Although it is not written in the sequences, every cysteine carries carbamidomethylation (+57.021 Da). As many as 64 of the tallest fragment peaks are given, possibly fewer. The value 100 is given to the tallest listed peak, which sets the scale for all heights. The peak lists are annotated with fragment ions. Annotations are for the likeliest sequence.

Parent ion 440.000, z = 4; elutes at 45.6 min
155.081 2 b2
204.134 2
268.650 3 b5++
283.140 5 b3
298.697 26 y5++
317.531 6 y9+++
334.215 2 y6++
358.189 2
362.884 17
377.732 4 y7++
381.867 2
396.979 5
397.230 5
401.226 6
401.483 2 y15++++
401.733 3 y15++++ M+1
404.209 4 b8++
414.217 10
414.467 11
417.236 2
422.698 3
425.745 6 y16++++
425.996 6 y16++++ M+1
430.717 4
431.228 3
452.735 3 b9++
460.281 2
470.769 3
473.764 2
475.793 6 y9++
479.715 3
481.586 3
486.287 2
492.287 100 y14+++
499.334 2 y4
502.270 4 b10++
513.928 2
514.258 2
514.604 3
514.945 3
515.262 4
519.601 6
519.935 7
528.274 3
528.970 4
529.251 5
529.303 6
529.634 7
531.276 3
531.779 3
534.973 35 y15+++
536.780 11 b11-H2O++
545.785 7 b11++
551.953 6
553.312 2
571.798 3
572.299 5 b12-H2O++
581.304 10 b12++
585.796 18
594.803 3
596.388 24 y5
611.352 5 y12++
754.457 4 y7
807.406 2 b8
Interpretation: GPQPRPSSPVSAPVRPK, probability 99%
Molecular formula: C77H129N25O22 | Explained intensity: 62% | Bond coverage: 10 of 16 | Species: Mus musculus | Residues whose order the peaks leave open: P4-R5, P6-S8, V14-K17

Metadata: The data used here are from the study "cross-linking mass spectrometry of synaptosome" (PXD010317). Sample source (organism): Mus musculus. The peptides result from digestion with trypsin. The fragmentation method was CID, and the measurements were made on LTQ Orbitrap Elite.